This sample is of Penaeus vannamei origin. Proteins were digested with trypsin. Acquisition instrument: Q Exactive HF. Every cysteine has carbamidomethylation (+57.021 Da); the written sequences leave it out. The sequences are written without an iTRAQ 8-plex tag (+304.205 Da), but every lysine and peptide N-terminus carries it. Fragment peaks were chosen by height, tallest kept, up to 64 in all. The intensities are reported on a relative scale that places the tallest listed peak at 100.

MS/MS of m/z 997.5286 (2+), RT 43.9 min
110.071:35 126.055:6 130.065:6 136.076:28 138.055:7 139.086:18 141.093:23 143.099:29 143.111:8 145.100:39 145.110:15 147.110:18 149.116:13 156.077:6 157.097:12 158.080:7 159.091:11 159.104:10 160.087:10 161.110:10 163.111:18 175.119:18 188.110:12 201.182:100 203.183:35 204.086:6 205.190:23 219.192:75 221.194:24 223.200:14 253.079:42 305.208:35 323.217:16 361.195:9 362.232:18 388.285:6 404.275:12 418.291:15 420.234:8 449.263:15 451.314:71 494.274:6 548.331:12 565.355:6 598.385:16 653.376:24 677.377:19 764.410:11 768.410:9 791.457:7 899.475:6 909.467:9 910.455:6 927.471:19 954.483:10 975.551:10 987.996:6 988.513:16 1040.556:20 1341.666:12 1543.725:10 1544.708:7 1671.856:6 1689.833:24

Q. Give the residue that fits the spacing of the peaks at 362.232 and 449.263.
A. The interval measures 87.031 and matches serine (S), residue mass 87.032.

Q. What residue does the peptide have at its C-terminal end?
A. K, that is, lysine.

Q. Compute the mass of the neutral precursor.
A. Computed: 1993.043 Da. Method: (m/z − 1.00728) × 2.

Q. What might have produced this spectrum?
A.
1) GSVESYLWDSDK (strong, 90%)

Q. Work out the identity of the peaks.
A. imm(Y) (136.076), imm(W) (159.091), b1 (362.232), b2 (449.263), y1 (451.314), b3 (548.331), y3 (653.376), b4 (677.377), b5 (764.410), y4 (768.410), a6 (899.475), b6-H2O (909.467), b6 (927.471), y5 (954.483), parent-H2O(2+) (988.513), b7 (1040.556), b9 (1341.666), b11 (1543.725)

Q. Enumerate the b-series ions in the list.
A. b1, b2, b3, b4, b5, b6, b7, b9 and b11.

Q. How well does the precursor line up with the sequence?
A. Taking 997.5200 as the calculated m/z, the error equals +8.6 ppm.

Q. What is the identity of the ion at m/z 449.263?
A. mz=449.263; ion=b2; description=the first 2 residues (GS), charge 1+